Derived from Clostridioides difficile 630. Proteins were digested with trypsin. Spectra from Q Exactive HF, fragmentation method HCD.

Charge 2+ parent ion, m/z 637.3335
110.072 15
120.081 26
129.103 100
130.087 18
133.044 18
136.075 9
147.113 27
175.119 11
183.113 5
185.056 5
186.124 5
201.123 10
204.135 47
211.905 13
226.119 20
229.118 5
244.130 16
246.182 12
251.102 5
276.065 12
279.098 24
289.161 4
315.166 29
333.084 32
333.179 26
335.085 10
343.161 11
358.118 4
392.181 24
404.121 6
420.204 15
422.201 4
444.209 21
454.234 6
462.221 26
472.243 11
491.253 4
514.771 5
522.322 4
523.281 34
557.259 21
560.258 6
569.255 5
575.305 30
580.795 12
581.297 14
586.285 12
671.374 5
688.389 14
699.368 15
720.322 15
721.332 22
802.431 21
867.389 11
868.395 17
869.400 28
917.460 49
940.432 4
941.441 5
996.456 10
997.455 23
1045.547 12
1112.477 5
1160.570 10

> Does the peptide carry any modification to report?
No modifications to list.

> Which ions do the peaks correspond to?
* 129.103 = y1-H2O
* 130.087 = y1-NH3
* 147.113 = y1
* 186.124 = y2-H2O
* 201.123 = a2
* 204.135 = y2
* 229.118 = b2
* 244.130 = int(DK)
* 315.166 = y3-H2O
* 333.179 = y3
* 343.161 = int(DNI)
* 444.209 = y4-H2O
* 454.234 = b4-H2O
* 462.221 = y4
* 472.243 = b4
* 514.771 = y9-NH3 2+
* 523.281 = y9 2+
* 569.255 = b5-NH3
* 575.305 = y5
* 580.795 = y10 2+
* 581.297 = y10 2+ iso1
* 586.285 = b5
* 671.374 = a6
* 688.389 = y6
* 699.368 = b6
* 802.431 = y7
* 917.460 = y8
* 1045.547 = y9

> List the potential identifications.
LDKDNIIEEGK
Probability: 99%
Another precursor seems to contribute: C[Carbamidomethyl]DGAFYHMNR (2+, m/z 635.76): y1 175.119, b2 276.065, y2 289.161, b3 333.084, b4 404.121, y3 420.204, y4 557.259, y5 720.322, y6 867.389